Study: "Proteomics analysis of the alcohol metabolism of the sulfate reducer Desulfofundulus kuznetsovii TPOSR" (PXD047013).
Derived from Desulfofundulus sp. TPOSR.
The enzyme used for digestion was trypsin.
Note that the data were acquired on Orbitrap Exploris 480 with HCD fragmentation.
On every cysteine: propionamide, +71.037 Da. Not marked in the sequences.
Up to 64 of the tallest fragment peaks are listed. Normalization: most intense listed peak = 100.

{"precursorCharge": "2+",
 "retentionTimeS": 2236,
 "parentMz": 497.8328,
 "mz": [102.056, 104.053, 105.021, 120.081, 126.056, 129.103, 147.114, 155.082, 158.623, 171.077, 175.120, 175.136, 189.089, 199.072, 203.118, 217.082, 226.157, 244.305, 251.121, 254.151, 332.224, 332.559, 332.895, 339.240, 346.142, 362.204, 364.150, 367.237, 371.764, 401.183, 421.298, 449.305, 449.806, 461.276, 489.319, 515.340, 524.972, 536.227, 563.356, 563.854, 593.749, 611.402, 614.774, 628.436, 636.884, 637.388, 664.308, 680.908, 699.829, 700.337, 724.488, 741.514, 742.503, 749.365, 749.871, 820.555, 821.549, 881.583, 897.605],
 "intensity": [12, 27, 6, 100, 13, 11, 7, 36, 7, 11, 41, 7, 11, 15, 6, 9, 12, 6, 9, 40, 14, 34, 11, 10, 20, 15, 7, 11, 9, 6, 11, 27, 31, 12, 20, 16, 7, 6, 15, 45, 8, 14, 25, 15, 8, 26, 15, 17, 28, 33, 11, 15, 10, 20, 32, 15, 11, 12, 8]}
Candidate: PGVLLAIRR (99%)
Modified residues: none
Mass error: +6.3 ppm
Cleavages seen: 6 of 8
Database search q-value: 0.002
From protein: 4-hydroxy-tetrahydrodipicolinate reductase (dapB, A0A1M6B6A5)
Position in protein: 229-237
Measured neutral mass: 993.651 Da
Order not shown by the fragments: A6-R8
Labelled peaks: [(155.08, "b2"), (175.12, "y1"), (226.16, "a3"), (254.15, "b3"), (339.24, "a4"), (367.24, "b4"), (449.31, "y8²⁺"), (489.32, "precursor-NH3²⁺"), (515.34, "y4"), (611.40, "y5-NH3"), (628.44, "y5"), (724.49, "y6-NH3"), (741.51, "y6"), (820.56, "b8"), (897.61, "y8")]